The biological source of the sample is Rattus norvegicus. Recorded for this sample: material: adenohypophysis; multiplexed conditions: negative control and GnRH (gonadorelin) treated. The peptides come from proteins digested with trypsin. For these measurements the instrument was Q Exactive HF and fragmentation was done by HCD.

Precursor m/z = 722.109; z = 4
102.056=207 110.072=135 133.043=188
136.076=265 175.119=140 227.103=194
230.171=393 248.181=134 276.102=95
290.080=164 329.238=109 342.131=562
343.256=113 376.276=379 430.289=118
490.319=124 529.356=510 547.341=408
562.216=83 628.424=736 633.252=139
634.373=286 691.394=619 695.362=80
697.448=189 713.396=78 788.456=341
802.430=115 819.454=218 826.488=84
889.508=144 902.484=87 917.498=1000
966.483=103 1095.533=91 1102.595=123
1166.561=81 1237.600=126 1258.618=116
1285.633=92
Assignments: 376.276 (y1 +K(tmt)) | 490.319 (y2 +N) | 547.341 (y3 +G) | 634.373 (y4 +S) | 691.394 (y5 +G) | 819.454 (y6 +Q) | 966.483 (y7 +M(ox)) | 1095.533 (y8 +E) | 1166.561 (y9 +A) | 1237.600 (y10 +A) | 329.238 (b1 +(tmt)-V) | 430.289 (b2 +T) | 529.356 (b3 +V) | 628.424 (b4 +V) | 788.456 (b5 +C(cam)) | 917.498 (b6 +E) | 1258.618 (b9 +PED) | 802.430 (y6-NH3) | 902.484 (y7-CH4SO) | 889.508 (a6) | 227.103 (internal EP) | 276.102 (internal M(ox)Q) | 290.080 (internal C(cam)E) | 342.131 (internal PED) | 562.216 (internal PEDYG) | 633.252 (internal PEDYGA) | 102.056 (imm. E) | 133.043 (imm. C(cam)) | 136.076 (imm. Y) | 230.171 (cleaved tag)
Sequence: (tmt)-VTVVC(cam)EPEDYGAVAAEM(ox)QGSGNK(tmt)
Confidence: very strong, 99%
PTMs: a TMT 6/10/11-plex tag on the N-terminus, carbamidomethylation on C5, oxidation on M17 and a TMT 6/10/11-plex tag on K23
Explained intensity: 87%
Bonds covered: 17 of 22
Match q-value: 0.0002
From protein: Bifunctional purine biosynthesis protein ATIC (Atic, O35567)
Location: 142-164
Organism: Rattus norvegicus